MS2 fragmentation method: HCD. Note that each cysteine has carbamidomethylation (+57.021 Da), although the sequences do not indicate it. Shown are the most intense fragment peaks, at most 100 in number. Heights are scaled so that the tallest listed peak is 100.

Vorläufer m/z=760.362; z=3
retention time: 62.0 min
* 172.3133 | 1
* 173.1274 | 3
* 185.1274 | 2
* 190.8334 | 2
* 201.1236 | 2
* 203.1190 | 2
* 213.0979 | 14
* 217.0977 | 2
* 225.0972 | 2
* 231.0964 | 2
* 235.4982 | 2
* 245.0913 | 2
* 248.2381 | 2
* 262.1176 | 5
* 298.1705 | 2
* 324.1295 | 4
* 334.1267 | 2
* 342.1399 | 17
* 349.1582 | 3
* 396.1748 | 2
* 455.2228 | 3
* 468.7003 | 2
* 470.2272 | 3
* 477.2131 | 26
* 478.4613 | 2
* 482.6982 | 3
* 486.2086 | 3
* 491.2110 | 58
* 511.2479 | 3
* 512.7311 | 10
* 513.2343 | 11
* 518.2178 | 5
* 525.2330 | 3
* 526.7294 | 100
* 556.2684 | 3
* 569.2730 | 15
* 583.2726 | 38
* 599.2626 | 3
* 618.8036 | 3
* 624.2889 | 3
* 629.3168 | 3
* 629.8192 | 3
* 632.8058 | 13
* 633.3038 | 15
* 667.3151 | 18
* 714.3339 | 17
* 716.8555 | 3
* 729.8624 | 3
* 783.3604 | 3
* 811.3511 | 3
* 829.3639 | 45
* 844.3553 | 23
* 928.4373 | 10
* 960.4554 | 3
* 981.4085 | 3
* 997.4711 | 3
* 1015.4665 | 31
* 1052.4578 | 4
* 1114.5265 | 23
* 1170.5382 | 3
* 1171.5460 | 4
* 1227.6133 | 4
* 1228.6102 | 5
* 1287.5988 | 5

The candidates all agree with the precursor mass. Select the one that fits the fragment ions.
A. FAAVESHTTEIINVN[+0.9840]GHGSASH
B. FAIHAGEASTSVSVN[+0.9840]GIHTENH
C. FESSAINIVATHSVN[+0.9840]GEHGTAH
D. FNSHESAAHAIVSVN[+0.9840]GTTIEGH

(D)
A count of matched b and y ions gives 0 for A, 2 for B, 0 for C and 20 for D.

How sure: 99%
Explained peaks: 185.13: internal AI | 213.10: y2 | 225.10: internal SH | 245.09: b2-17 | 262.12: b2 | 324.13: y3-18 | 342.14: y3 | 455.22: y4 | 482.70: b9-17^2 | 486.21: b4 | 491.21: b9^2 | 518.22: b10-17^2 | 526.73: b10^2 | 556.27: y5 | 583.27: b11^2 | 624.29: b12-17^2 | 632.81: b12^2 | 633.30: b12^2 isotope | 667.32: b13-18^2 | 714.33: y7 | 716.86: b14-18^2 | 783.36: b15^2 | 811.35: y8-18 | 829.36: y8 | 844.36: b8 | 928.44: y9 | 960.46: b19-18^2 | 981.41: b9 | 1015.47: y10 | 1052.46: b10 | 1114.53: y11 | 1227.61: y12 | 1228.61: y12 isotope